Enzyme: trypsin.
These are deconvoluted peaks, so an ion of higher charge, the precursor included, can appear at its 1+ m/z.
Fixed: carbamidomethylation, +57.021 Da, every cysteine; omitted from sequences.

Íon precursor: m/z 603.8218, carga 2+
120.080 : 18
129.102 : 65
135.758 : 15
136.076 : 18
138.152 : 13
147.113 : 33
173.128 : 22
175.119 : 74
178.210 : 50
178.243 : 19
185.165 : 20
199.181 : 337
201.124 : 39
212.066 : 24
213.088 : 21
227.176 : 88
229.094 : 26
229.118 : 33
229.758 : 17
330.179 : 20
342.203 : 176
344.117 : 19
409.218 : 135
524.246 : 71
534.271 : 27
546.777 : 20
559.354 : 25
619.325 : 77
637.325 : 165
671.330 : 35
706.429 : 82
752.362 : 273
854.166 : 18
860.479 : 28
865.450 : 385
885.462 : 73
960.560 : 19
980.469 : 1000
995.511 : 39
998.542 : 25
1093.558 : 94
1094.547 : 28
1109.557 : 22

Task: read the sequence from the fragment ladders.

The precursor ion at m/z 603.8218 carries charge 2+, so its neutral mass is 1205.629 Da.

y ions in order from the C-terminus, measured from water plus a proton (19.018):
y1 175.119: +156.101 = R
y3 409.218: +234.099 = a gap that fits A + Y, or F + S, or H + P (order open)
y4 524.246: +115.028 = D
y5 637.325: +113.079 = L/I
y6 752.362: +115.037 = D
y7 865.450: +113.088 = L/I
y8 980.469: +115.019 = D
y9 1093.558: +113.089 = L/I
What remains between the final y ion and the whole peptide (MH+)? 113.08 = L/I

b-ion series, N-terminus onward, starting at 1.007 (a proton):
b2 227.176: +226.169 = a gap consistent with L/I + L/I
b3 342.203: +115.027 = D

Reading, N- to C-terminus: LLDLDLD{234.099}R (unresolved stretches are given as masses). L is written for L/I.

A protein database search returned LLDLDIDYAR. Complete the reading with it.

The gap of 234.099 is YA, calculated 234.100.
The peptide's calculated mass is 1205.629 Da.

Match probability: 0.99
Fragment matches:
175.119 → y1 +R
409.218 → y3 +YA
524.246 → y4 +D
637.325 → y5 +I
752.362 → y6 +D
865.450 → y7 +L
980.469 → y8 +D
1093.558 → y9 +L
227.176 → b2 +LL
342.203 → b3 +D
619.325 → y5-H2O
199.181 → a2
201.124 → internal LD-CO
229.118 → internal LD
136.076 → imm(Y)